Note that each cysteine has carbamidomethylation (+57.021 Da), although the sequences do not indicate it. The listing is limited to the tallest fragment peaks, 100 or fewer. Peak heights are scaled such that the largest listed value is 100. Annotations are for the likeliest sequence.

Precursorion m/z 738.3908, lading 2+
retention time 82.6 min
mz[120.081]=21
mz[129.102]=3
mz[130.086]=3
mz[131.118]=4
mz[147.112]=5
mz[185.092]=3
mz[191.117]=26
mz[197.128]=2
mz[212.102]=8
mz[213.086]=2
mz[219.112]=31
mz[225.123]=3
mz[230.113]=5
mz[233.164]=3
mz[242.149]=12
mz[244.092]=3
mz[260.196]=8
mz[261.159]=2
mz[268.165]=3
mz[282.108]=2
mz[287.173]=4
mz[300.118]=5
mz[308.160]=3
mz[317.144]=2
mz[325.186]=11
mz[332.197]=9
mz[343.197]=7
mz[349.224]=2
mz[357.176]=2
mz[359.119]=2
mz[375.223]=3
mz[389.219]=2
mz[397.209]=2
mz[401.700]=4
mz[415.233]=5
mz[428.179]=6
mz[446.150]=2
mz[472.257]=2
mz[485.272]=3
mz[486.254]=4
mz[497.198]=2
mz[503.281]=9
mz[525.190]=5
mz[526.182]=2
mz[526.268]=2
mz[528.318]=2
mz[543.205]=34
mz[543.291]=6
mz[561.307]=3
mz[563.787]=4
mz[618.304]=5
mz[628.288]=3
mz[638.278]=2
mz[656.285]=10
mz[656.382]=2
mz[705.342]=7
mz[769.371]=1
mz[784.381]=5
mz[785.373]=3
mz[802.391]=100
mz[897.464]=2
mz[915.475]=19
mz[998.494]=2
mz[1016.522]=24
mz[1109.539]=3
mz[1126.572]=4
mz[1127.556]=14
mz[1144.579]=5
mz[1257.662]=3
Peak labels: 120.081 (imm F) | 129.102 (y1-H2O) | 130.086 (y1-NH3) | 147.112 (y1) | 185.092 (internal PS) | 191.117 (a2) | 212.102 (internal QT-H2O) | 219.112 (b2) | 230.113 (internal QT) | 233.164 (internal FI-CO) | 242.149 (internal IQ) | 244.092 (internal DQ) | 260.196 (y2) | 261.159 (internal FI) | 282.108 (internal PSD-H2O) | 300.118 (internal PSD) | 325.186 (internal IQT-H2O) | 332.197 (b3) | 343.197 (internal IQT) | 357.176 (internal QDI) | 359.119 (internal DQD) | 375.223 (y3) | 389.219 (internal FIQ) | 401.700 (y7++) | 428.179 (internal PSDQ) | 446.150 (internal SDQD) | 485.272 (y4-H2O) | 486.254 (y4-NH3) | 503.281 (y4) | 543.205 (internal PSDQD) | 543.291 (b5-H2O) | 561.307 (b5) | 563.787 (y10-H2O++) | 618.304 (y5) | 656.285 (internal PSDQDI) | 705.342 (y6) | 784.381 (y7-H2O) | 785.373 (y7-NH3) | 802.391 (y7) | 897.464 (y8-H2O) | 915.475 (y8) | 1016.522 (y9) | 1126.572 (y10-H2O) | 1127.556 (y10-NH3) | 1144.579 (y10) | 1257.662 (y11)
Top hit: AFIQTLPSDQDIK (prob. 99%)
Calculated mass: 1474.7668 Da; Matched intensity: 88%; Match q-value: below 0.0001; Protein's organism: Mytilus edulis; Observed mass: 1474.767 Da; Residues whose order the peaks leave open: A1-F2

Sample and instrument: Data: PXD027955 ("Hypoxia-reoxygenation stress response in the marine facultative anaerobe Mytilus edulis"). The sample comes from Mytilus edulis. Sample conditions: material: digestive gland mitochondria; extract: phosphoprotein enrichment; treatment: hypoxia-reoxygenation (10 min anoxia, 15 min reoxygenation). Proteins were cut into peptides with trypsin. Spectra were acquired on Q Exactive.